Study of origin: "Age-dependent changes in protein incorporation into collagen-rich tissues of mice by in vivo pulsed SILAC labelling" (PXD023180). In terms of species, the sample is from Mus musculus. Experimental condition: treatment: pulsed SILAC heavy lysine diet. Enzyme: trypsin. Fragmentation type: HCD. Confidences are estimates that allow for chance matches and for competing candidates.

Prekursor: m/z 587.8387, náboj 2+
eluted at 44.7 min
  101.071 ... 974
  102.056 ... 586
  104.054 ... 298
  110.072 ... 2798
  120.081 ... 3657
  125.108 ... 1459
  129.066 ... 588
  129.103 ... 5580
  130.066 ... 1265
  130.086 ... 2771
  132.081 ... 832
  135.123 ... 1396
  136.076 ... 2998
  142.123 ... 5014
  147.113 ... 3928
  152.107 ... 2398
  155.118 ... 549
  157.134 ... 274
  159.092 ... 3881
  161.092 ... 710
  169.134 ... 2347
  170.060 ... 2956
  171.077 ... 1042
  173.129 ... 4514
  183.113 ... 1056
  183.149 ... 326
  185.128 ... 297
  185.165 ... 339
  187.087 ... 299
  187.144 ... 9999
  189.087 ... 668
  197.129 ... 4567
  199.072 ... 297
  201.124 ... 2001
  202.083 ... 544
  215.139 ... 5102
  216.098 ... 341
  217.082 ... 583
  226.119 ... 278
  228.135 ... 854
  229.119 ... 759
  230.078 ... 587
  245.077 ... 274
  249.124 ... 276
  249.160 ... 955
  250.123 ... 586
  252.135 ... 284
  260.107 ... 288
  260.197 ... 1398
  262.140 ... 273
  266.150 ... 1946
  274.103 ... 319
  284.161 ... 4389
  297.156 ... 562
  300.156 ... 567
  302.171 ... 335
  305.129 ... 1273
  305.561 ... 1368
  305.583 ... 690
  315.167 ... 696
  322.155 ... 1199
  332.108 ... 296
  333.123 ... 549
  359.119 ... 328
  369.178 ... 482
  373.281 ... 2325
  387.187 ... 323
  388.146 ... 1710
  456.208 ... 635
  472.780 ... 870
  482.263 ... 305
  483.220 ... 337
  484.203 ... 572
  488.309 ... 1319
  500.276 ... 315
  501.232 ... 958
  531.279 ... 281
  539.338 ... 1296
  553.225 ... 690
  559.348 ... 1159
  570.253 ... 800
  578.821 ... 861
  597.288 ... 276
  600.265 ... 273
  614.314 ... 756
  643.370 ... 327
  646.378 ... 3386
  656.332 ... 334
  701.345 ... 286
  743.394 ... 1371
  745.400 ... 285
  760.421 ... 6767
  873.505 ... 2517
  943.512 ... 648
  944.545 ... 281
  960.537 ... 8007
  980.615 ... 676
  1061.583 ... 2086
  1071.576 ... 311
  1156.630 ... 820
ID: LTSLNSADLLK
Confidence: near certain
PTMs: none | Calculated mass: 1173.6605 Da | Cleavages seen: 10 of 10 | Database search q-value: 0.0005 | Protein's organism: Mus musculus
Fragment ions:
147.113  y1 +K
260.197  y2 +L
373.281  y3 +L
488.309  y4 +D
559.348  y5 +A
646.378  y6 +S
760.421  y7 +N
873.505  y8 +L
960.537  y9 +S
1061.583  y10 +T
215.139  b2 +LT
302.171  b3 +S
129.103  y1-H2O
130.086  y1-NH3
743.394  y7-NH3
943.512  y9-NH3
197.129  b2-H2O
284.161  b3-H2O
187.144  a2
161.092  TS-CO internal
171.077  TS-H2O internal
173.129  SL-CO internal
183.113  SL-H2O internal
189.087  TS internal
201.124  SL internal
202.083  NS internal
228.135  LN internal
229.119  DL internal
274.103  SAD internal
297.156  SLN-H2O internal
300.156  ADL internal
315.167  SLN internal
387.187  SADL internal
388.146  NSAD internal